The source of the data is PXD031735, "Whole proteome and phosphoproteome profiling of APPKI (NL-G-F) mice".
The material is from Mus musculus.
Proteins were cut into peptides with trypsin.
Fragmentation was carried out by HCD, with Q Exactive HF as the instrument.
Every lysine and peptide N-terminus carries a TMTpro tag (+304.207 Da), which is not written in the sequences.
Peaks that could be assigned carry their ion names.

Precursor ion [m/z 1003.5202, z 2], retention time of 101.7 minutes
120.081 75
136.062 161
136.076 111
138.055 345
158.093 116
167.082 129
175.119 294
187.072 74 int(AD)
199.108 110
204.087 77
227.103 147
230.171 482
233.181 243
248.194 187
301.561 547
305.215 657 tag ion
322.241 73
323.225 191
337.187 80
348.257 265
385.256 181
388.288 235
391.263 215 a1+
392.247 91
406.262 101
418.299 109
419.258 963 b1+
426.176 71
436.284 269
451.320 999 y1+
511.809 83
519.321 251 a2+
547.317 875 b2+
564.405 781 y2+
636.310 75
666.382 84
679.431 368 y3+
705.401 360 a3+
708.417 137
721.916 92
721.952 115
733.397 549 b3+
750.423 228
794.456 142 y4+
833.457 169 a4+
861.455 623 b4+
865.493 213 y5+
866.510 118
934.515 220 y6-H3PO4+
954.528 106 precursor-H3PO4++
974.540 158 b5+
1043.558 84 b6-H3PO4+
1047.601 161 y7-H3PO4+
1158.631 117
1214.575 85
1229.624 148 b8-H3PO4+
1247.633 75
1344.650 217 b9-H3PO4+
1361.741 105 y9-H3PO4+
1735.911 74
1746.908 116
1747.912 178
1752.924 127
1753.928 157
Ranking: {"NQWQLS(ph)ADDLK": 0.99}
Chemical formula: C73[13C]14H139N18[15N]4O29P; Calculated mass: 2005.0167 Da; Error: +4.6 ppm; Intensity explained: 56%